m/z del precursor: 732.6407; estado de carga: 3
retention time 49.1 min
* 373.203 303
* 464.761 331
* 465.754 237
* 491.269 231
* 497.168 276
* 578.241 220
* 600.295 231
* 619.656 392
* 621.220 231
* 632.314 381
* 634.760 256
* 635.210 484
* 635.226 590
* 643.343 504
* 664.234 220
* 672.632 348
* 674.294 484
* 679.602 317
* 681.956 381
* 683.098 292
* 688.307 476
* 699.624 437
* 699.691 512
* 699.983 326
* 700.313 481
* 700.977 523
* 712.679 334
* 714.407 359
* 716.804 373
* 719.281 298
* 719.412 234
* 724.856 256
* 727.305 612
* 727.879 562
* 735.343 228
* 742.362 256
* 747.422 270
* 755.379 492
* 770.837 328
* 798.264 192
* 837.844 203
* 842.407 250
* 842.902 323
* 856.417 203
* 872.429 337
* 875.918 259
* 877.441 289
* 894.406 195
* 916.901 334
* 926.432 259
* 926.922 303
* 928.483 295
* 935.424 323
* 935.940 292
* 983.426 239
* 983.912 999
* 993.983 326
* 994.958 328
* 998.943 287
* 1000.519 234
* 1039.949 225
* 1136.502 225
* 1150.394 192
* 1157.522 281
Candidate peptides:
- TEDS[+79.9663]DDIHFEPVVQMPEK, probability 0.65
- T[+79.9663]EDSDDIHFEPVVQMPEK, probability 0.20
Annotation (top candidate): {"632.314": "y5", "842.407": "y14(2+)", "983.426": "y16(2+) +DS[+79.9663]", "497.168": "b8(2+)", "635.226": "b10(2+) +FE", "916.901": "y15-H2O(2+)", "634.760": "b11-H3PO4(2+)", "837.844": "b14-H2O(2+)", "842.902": "y14(2+) isotope"}

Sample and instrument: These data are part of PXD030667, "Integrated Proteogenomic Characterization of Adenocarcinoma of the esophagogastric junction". Species of origin: Homo sapiens. Enzyme used for proteolysis: trypsin. Mass spectrometer used: autoflex.